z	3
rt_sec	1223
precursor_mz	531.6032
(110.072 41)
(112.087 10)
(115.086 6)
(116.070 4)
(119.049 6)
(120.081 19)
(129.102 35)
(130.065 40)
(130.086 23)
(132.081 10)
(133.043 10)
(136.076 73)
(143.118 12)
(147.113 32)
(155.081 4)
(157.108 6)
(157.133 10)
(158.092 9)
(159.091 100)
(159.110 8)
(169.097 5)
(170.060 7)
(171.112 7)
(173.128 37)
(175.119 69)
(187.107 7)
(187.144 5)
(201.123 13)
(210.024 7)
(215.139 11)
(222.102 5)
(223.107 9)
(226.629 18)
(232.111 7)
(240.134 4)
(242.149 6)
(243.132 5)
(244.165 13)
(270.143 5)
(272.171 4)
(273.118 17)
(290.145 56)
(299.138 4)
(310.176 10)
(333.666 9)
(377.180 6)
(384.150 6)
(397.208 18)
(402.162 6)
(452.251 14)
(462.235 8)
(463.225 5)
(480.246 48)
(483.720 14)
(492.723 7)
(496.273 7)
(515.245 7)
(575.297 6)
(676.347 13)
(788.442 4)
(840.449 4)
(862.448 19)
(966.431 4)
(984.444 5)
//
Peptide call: RWHWSSGSLVSYK
Estimated probability: 0.99
Alternatives: none
PTMs: none; Elemental formula: C74H105N21O19; Precursor error: -1.1 ppm; Share of listed intensity explained: 54%; Bonds covered: 8 of 12; Order taken from the database: R1-H3, S6-S8
Fragment annotation: [(110.07, "imm(H)"), (112.09, "imm(R-NH3)"), (129.10, "y1-H2O"), (130.09, "y1-NH3"), (136.08, "imm(Y)"), (147.11, "y1"), (159.09, "imm(W)"), (169.10, "int VS-H2O"), (173.13, "int SL-CO"), (187.11, "int VS"), (201.12, "int SL"), (232.11, "b3-NH3++"), (310.18, "y2"), (333.67, "b4++"), (377.18, "b5++"), (397.21, "y3"), (452.25, "a3"), (462.24, "b3-H2O"), (463.23, "b3-NH3"), (480.25, "b3"), (483.72, "b8-H2O++"), (492.72, "b8++"), (496.27, "y4"), (840.45, "y8"), (966.43, "b8-H2O"), (984.44, "b8")]

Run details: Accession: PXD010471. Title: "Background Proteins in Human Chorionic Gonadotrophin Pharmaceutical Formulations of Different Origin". Source organism: Homo sapiens. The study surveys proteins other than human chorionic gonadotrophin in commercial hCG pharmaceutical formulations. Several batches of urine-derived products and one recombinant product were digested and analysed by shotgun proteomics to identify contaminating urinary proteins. Protein digestion was performed with trypsin. Spectra from Q Exactive, fragmentation method HCD.